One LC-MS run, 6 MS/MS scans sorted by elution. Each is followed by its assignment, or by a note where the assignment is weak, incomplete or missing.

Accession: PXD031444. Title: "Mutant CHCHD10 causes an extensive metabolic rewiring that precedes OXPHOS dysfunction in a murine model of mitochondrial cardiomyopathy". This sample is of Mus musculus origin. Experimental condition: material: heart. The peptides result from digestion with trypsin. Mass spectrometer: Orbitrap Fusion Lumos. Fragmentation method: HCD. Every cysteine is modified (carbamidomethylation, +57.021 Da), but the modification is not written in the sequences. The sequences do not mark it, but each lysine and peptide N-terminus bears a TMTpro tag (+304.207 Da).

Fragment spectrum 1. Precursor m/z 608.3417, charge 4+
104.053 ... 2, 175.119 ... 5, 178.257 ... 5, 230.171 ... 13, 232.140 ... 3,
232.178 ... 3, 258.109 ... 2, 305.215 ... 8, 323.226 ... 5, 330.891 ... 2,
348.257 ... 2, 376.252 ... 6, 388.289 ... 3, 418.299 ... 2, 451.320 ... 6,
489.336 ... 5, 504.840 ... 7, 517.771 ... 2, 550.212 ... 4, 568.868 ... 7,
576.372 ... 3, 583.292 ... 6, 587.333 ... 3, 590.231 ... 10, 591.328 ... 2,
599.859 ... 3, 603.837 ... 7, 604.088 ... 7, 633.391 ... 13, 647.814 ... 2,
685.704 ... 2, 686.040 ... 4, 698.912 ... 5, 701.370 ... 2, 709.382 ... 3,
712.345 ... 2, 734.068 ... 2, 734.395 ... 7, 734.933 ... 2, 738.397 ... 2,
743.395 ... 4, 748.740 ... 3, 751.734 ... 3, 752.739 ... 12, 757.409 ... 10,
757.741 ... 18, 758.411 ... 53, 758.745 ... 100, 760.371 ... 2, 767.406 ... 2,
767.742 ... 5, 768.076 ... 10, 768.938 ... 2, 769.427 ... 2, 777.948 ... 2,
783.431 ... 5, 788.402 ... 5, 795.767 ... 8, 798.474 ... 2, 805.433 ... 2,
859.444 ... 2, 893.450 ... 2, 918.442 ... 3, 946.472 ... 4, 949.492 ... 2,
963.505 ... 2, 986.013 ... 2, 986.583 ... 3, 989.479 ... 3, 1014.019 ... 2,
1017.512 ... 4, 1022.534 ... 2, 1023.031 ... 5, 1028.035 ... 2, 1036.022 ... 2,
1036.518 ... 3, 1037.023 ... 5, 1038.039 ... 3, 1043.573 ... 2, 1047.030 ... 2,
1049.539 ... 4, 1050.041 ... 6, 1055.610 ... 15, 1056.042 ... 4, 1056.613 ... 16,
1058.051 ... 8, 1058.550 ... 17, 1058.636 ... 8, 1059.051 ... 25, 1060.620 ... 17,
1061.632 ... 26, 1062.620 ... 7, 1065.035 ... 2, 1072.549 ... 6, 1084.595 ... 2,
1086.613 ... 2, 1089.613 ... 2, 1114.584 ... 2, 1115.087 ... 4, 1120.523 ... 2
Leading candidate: ALSKQEMASASSSQR[+28.0313]GR, probability 85%; else other, probability 15%
Backbone bonds with an ion: 12 of 16
Peak annotations:
| m/z | ion |
|---|---|
| 175.119 | y1 |
| 232.140 | y2 |
| 805.433 | y7 |
| 963.505 | y9 |
| 517.771 | y10^2+ |
| 583.292 | y11^2+ |
| 647.814 | y12^2+ |
| 685.704 | y16^3+ |
| 376.252 | b1 |
| 489.336 | b2 |
| 576.372 | b3 |
| 504.840 | b4^2+ |
| 568.868 | b5^2+ |
| 633.391 | b6^2+ |
| 698.912 | b7^2+ |
| 777.948 | b9^2+ |
| 701.370 | y6-17 |
| 788.402 | y7-17 |
| 859.444 | y8-17 |
| 946.472 | y9-17 |
| 1017.512 | y10-17 |
| 768.938 | b9-18^2+ |
| 769.427 | b9-17^2+ |
| 348.257 | a1 |
| 603.837 | prec-18^4+ |
| 604.088 | prec-17^4+ |
| 104.053 | imm M |
| 305.215 | whole tag |
| 686.040 | y16^3+ 13C |

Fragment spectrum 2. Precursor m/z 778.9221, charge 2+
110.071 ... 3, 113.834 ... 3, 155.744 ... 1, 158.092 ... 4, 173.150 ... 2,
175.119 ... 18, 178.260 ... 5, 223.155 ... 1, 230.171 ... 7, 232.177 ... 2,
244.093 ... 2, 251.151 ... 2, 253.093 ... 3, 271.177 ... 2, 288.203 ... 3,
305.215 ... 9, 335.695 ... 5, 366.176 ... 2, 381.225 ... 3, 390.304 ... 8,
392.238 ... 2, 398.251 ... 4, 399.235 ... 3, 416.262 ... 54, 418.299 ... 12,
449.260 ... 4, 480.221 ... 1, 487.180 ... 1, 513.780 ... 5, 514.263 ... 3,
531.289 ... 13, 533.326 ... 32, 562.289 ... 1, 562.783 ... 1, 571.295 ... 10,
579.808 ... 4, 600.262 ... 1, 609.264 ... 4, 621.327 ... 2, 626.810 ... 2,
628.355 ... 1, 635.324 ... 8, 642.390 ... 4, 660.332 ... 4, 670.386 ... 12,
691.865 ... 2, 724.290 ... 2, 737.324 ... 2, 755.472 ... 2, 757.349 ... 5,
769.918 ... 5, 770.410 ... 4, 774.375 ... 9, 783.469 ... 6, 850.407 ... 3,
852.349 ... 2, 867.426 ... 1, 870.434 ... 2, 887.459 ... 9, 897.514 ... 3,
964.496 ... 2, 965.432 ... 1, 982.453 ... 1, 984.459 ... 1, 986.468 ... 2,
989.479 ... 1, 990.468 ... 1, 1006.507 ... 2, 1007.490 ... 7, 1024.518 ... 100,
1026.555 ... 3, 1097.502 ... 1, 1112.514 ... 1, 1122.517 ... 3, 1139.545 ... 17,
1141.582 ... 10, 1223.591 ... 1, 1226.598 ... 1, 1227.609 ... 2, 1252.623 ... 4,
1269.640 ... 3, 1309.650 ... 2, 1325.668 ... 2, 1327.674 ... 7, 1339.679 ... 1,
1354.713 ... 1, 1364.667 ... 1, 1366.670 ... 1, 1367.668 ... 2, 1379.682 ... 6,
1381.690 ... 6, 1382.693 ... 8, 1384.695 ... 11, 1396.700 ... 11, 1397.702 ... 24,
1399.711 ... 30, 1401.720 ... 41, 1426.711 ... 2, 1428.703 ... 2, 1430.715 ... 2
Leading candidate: IDHLNEDQLR, probability 99%
Backbone bonds with an ion: 9 of 9 | Cleavage: one end was not made by the enzyme
Peak annotations:
| m/z | ion |
|---|---|
| 175.119 | y1 |
| 288.203 | y2 |
| 416.262 | y3 |
| 531.289 | y4 |
| 660.332 | y5 |
| 774.375 | y6 |
| 887.459 | y7 |
| 1024.518 | y8 |
| 1139.545 | y9 |
| 418.299 | b1 |
| 533.326 | b2 |
| 670.386 | b3 |
| 783.469 | b4 |
| 897.514 | b5 |
| 449.260 | b5^2+ |
| 1026.555 | b6 |
| 513.780 | b6^2+ |
| 1141.582 | b7 |
| 571.295 | b7^2+ |
| 1269.640 | b8 |
| 635.324 | b8^2+ |
| 691.865 | b9^2+ |
| 158.092 | y1-17 |
| 271.177 | y2-17 |
| 398.251 | y3-18 |
| 399.235 | y3-17 |
| 514.263 | y4-17 |
| 757.349 | y6-17 |
| 870.434 | y7-17 |
| 1006.507 | y8-18 |
| 1007.490 | y8-17 |
| 1122.517 | y9-17 |
| 562.289 | b7-18^2+ |
| 562.783 | b7-17^2+ |
| 1252.623 | b8-17 |
| 626.810 | b8-17^2+ |
| 390.304 | a1 |
| 642.390 | a3 |
| 755.472 | a4 |
| 769.918 | prec-18^2+ |
| 770.410 | prec-17^2+ |
| 223.155 | int. HL-28 |
| 244.093 | int. NE |
| 251.151 | int. HL |
| 253.093 | int. DH |
| 366.176 | int. DHL |
| 480.221 | int. DHLN |
| 487.180 | int. NEDQ |
| 110.071 | imm H |
| 305.215 | whole tag |

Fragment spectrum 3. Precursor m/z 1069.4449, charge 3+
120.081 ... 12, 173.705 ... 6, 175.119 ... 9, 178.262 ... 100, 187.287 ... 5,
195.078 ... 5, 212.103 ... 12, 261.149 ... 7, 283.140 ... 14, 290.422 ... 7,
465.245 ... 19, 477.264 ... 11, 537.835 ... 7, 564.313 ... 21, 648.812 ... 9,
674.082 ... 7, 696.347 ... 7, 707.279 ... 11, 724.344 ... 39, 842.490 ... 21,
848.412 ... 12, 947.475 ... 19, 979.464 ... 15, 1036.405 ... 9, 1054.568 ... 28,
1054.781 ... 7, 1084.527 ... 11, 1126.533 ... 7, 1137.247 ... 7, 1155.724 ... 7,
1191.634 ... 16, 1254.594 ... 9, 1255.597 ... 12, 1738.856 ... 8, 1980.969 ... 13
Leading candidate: CVCPTGFQPN[+0.9840]AAGSECEDVDECENR, probability 45%; else CVCPTGFQPNAAGSECEDVDECENR as its M+1 isotope, probability 35%; else CVCPTGFQ[+0.9840]PNAAGSECEDVDECENR, probability 5%
Deamidation and a 13C precursor both add about 1 Da.
Peak annotations under the best match:
| m/z | ion |
|---|---|
| 175.119 | y1 |
| 707.279 | y5 |
| 1036.405 | y8 |
| 465.245 | b1 |
| 564.313 | b2 |
| 724.344 | b3 |
| 979.464 | b6 |
| 1126.533 | b7 |
| 1254.594 | b8 |
| 696.347 | a3 |
| 120.081 | imm F |
| 1255.597 | b8 13C |

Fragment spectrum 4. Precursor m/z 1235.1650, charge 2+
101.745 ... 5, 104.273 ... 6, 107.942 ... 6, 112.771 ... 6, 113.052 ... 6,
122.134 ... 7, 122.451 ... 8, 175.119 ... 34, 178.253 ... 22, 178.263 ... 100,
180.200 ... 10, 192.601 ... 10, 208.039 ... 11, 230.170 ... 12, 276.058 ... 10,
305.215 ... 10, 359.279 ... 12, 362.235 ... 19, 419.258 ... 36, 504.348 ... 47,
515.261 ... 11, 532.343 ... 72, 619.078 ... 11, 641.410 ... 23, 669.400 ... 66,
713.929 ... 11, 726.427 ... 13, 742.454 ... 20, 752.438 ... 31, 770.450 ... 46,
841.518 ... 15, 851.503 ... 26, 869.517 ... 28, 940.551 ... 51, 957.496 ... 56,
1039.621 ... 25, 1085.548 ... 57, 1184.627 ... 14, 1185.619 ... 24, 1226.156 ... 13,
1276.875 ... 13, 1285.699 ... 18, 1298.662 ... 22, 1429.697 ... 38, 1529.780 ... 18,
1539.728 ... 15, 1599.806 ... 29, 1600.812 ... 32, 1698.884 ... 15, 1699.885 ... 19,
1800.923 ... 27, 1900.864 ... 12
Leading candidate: GGLHTVAVMNVGAPAAGMNAAVR as its M+1 isotope, probability 99%
Backbone bonds with an ion: 13 of 22
Peak annotations:
| m/z | ion |
|---|---|
| 175.119 | y1 |
| 957.496 | y10 |
| 1085.548 | y12 |
| 1184.627 | y13 |
| 1298.662 | y14 |
| 1429.697 | y15 |
| 1599.806 | y17 |
| 1698.884 | y18 |
| 362.235 | b1 |
| 419.258 | b2 |
| 532.343 | b3 |
| 669.400 | b4 |
| 770.450 | b5 |
| 869.517 | b6 |
| 940.551 | b7 |
| 1039.621 | b8 |
| 752.438 | b5-18 |
| 851.503 | b6-18 |
| 504.348 | a3 |
| 742.454 | a5 |
| 841.518 | a6 |
| 1226.156 | prec-17^2+ |
| 305.215 | whole tag |
| 1600.812 | y17 13C |
| 1699.885 | y18 13C |

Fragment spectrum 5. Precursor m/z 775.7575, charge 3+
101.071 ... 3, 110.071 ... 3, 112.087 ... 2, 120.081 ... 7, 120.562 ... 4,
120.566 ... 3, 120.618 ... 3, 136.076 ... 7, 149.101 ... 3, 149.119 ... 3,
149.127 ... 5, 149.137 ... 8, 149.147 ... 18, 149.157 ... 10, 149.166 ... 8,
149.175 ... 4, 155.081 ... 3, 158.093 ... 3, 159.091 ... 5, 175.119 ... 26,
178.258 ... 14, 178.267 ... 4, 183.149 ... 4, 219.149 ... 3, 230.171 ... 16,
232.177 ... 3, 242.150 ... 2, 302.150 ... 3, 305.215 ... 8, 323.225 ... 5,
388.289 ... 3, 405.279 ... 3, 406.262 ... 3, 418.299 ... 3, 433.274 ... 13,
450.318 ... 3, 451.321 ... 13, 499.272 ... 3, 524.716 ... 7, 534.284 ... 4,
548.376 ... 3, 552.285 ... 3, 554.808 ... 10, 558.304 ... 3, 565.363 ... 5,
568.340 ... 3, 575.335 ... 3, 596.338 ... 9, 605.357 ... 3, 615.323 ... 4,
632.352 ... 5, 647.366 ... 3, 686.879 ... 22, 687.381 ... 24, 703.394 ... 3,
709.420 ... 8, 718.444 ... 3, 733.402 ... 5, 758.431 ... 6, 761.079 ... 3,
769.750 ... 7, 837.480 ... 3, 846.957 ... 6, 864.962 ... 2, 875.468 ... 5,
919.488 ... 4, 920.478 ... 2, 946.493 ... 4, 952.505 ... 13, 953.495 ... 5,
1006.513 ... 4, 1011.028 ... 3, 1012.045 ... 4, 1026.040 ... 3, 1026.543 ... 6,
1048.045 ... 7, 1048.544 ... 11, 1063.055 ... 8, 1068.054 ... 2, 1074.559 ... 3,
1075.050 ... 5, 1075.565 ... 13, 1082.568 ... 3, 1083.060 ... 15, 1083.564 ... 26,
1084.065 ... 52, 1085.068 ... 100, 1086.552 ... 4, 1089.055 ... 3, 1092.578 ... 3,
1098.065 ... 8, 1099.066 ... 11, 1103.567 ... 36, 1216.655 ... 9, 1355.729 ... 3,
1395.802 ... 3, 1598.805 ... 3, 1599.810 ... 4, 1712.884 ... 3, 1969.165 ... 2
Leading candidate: QYIQDRIPSWTGPGFVR as its M+1 isotope, probability 99%
Backbone bonds with an ion: 14 of 16
Peak annotations:
| m/z | ion |
|---|---|
| 175.119 | y1 |
| 575.335 | y5 |
| 632.352 | y6 |
| 733.402 | y7 |
| 919.488 | y8 |
| 1006.513 | y9 |
| 1103.567 | y10 |
| 552.285 | y10^2+ |
| 1216.655 | y11 |
| 686.879 | y12^2+ |
| 864.962 | y15^2+ |
| 946.493 | y16^2+ |
| 433.274 | b1 |
| 596.338 | b2 |
| 709.420 | b3 |
| 837.480 | b4 |
| 952.505 | b5 |
| 554.808 | b6^2+ |
| 703.394 | b9^2+ |
| 846.957 | b11^2+ |
| 875.468 | b12^2+ |
| 1026.040 | b15^2+ |
| 1075.565 | b16^2+ |
| 158.093 | y1-17 |
| 558.304 | y5-17 |
| 615.323 | y6-17 |
| 1355.729 | y12-17 |
| 1598.805 | y14-17 |
| 405.279 | a1 |
| 568.340 | a2 |
| 769.750 | prec-17^3+ |
| 302.150 | int. PGF |
| 101.071 | imm Q |
| 112.087 | imm R-17 |
| 120.081 | imm F |
| 136.076 | imm Y |
| 159.091 | imm W |
| 305.215 | whole tag |
| 687.381 | y12^2+ 13C |
| 1026.543 | b15^2+ 13C |
| 1599.810 | y14-17 13C |

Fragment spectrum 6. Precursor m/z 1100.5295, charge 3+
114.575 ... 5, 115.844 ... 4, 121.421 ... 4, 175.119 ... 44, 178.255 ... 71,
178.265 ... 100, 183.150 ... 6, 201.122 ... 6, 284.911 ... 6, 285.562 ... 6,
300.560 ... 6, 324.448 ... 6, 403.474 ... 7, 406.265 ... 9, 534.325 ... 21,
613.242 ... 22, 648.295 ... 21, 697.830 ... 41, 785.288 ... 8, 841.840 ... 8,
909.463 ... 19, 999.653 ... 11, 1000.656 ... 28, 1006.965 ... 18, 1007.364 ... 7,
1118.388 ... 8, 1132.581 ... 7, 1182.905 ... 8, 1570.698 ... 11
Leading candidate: TQPYDVYDQVEFDVPIGSRGDCYDR as its M+1 isotope, probability 90%
Backbone bonds with an ion: 9 of 24
Peak annotations:
| m/z | ion |
|---|---|
| 175.119 | y1 |
| 613.242 | y4 |
| 785.288 | y6 |
| 648.295 | y11^2+ |
| 697.830 | y12^2+ |
| 1006.965 | y17^2+ |
| 406.265 | b1 |
| 534.325 | b2 |
| 909.463 | b5 |